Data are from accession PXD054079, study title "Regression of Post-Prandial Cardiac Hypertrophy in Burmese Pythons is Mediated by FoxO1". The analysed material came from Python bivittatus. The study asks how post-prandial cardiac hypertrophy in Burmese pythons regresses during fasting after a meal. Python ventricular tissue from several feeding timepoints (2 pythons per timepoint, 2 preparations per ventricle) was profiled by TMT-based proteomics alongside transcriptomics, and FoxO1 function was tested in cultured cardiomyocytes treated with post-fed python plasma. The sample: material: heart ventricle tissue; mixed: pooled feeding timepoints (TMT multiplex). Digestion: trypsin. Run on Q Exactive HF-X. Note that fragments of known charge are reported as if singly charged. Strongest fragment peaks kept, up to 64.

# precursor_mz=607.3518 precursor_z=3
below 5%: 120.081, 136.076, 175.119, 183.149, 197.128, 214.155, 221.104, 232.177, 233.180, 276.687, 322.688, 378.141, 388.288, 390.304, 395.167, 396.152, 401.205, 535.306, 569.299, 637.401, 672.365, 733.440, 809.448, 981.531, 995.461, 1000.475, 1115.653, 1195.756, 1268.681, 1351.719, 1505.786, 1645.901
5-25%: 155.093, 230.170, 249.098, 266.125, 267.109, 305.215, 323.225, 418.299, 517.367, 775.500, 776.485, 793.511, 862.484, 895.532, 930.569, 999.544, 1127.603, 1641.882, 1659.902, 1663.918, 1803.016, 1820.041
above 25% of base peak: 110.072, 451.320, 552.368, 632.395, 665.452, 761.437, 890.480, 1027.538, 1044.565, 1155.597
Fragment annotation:
451.320: y1 +K(tmtpro)
552.368: y2 +T
276.687: y2(2+)
665.452: y3 +L
793.511: y4 +Q
930.569: y5 +H
418.299: b1 +(tmtpro)-L
517.367: b2 +V
632.395: b3 +D
761.437: b4 +E
890.480: b5 +E
1027.538: b6 +H
1155.597: b7 +Q
1268.681: b8 +L
775.500: y4-18
776.485: y4-17
569.299: b7-18(2+)
1351.719: b9-18
390.304: a1
733.440: a4
862.484: a5
999.544: a6
1127.603: a7
1820.041: precursor
249.098: int(EH-18)
266.125: int(HQ)
267.109: int(EH)
378.141: int(EEH-18)
395.167: int(EHQ)
396.152: int(EEH)
110.072: immonium H
305.215: cleaved tag
Sequence: (tmtpro)-LVDEEHQLTK(tmtpro)
ID confidence: confident
Other possibilities: n/a
Mods: a TMTpro tag on the N-terminus and a TMTpro tag on K10
Elemental formula: C68[13C]14H136N16[15N]4O25
Calculated mass: 1819.0337 Da
Error: -0.0 ppm
Explained intensity: 78%
From protein: ATP-binding cassette sub-family F member 2 (ABCF2, A0A9F2REK7)
Neutral mass: 1819.034 Da
Residues whose order the peaks leave open: none